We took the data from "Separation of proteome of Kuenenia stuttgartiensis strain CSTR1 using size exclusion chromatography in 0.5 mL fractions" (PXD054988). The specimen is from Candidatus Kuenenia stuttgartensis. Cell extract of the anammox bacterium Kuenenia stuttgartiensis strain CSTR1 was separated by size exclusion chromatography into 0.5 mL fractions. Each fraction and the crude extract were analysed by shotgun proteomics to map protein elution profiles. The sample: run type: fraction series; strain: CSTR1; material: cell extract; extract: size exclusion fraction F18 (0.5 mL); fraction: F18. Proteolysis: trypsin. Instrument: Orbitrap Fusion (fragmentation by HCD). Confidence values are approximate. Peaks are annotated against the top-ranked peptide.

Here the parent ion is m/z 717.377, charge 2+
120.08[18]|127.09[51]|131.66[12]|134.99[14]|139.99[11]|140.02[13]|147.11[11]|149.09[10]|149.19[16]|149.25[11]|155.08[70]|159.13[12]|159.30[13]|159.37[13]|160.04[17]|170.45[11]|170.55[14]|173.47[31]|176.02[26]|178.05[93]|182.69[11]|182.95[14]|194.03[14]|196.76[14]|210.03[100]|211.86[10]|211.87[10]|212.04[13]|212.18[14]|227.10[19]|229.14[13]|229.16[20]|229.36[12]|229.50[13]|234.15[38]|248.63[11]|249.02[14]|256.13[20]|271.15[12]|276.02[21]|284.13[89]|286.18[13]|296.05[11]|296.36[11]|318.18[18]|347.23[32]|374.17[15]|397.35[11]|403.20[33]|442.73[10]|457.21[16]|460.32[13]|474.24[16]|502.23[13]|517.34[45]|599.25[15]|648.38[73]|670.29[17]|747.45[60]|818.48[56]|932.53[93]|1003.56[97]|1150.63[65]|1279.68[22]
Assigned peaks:
imm F	120.08
a2	127.09
y1	147.11
b2	155.08
int(PE)	227.10
y2	234.15
a3	256.13
b3	284.13
y3	347.23
int(PEF)	374.17
y4	460.32
a5	474.24
b5	502.23
y5	517.34
b6-17	599.25
y6	648.38
b7-17	670.29
y7	747.45
y8	818.48
y9	932.53
y10	1003.56
y11	1150.63
y12	1279.68
Best match: GPEFANAVMGLLSK
Estimated confidence: confident, 99%
Runners-up: none
Modifications: none; Formula: C64H104N16O19S; Monoisotopic mass: 1432.7384 Da; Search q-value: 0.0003; Protein match: Putative phosphoglucomutase (pgm, A0A6G7GY81); Residues: 109-122; Organism: Kuenenia stuttgartiensis; Specificity: one end was not made by the enzyme; Residues the ladder does not order: G1-P2